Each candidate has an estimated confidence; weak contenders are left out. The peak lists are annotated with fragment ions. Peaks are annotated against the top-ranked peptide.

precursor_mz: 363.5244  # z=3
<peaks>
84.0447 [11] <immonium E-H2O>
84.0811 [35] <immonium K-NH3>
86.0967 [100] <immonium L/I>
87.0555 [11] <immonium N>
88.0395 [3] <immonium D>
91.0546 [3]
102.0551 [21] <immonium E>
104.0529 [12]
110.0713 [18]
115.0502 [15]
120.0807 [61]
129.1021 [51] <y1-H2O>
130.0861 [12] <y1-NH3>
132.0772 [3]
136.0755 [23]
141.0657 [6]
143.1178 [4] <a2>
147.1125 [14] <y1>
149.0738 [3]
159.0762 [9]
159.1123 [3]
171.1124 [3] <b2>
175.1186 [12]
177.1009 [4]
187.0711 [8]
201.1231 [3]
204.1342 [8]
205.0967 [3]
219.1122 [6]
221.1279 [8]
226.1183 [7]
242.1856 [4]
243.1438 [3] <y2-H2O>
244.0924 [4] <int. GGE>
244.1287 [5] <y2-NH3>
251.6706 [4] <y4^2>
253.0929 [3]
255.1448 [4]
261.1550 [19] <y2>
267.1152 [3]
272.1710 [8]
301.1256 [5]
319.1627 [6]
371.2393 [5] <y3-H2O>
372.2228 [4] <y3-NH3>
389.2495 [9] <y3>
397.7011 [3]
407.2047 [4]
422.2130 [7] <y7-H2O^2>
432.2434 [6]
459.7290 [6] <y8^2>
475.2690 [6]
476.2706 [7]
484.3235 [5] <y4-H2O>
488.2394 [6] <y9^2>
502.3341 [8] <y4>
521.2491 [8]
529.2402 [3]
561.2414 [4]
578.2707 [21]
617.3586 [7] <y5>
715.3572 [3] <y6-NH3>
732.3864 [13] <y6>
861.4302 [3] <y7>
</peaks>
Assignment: LGGEDDLKNK
ID confidence: 0.99
Modified residues: none
Molecular formula: C45H77N13O18
Precursor error: +0.4 ppm
Organism: Mytilus edulis
Order taken from the database: none

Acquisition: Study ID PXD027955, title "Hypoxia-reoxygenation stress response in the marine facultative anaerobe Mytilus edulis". The sample was sourced from Mytilus edulis. Sample conditions: material: digestive gland mitochondria; extract: phosphoprotein enrichment; treatment: normoxic control. The proteins underwent trypsin digestion. Instrument = Q Exactive.